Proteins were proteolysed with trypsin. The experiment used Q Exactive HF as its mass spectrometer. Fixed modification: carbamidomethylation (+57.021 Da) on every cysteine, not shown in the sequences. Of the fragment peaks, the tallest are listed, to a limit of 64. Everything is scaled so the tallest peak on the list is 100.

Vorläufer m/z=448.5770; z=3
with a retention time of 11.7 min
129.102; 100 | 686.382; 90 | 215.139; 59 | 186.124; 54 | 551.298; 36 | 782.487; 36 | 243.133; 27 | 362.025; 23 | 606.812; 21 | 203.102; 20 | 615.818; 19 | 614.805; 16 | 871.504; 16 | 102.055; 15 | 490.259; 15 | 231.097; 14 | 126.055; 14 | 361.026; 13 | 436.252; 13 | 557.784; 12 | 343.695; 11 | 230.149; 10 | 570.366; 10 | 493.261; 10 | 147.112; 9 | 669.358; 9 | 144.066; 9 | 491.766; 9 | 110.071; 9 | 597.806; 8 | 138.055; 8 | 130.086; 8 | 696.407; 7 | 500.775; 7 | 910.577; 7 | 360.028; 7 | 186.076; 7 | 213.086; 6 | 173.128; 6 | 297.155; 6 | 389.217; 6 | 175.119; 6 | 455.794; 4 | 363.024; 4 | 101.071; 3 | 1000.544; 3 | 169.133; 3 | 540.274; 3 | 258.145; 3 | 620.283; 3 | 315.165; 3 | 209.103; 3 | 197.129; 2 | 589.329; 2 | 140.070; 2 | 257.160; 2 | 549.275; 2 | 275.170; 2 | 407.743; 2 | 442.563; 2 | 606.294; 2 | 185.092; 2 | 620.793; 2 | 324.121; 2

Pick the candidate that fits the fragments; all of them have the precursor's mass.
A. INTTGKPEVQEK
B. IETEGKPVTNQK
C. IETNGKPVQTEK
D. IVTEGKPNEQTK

Pick B, IETEGKPVTNQK. The counts of b and y ions that match are 2 for A, 15 for B, 6 for C and 2 for D.

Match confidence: secure
Peak annotations:
129.102 y1-H2O
686.382 y6
215.139 a2
186.124 internal GK
551.298 y10++
243.133 b2
606.812 y11-H2O++
203.102 internal ET-CO
615.818 y11++
871.504 y8
102.055 imm(E)
490.259 y4
231.097 internal ET
436.252 y8++
343.695 y6++
147.112 y1
669.358 y6-NH3
491.766 y9-H2O++
130.086 y1-NH3
500.775 y9++
213.086 internal ET-H2O
297.155 internal EGK-H2O
389.217 y3
101.071 imm(Q)
1000.544 y9
169.133 internal PV-CO
540.274 internal PVTNQ
258.145 y2-NH3
315.165 internal EGK
197.129 internal PV
589.329 y5
257.160 y2-H2O
275.170 y2
407.743 y7++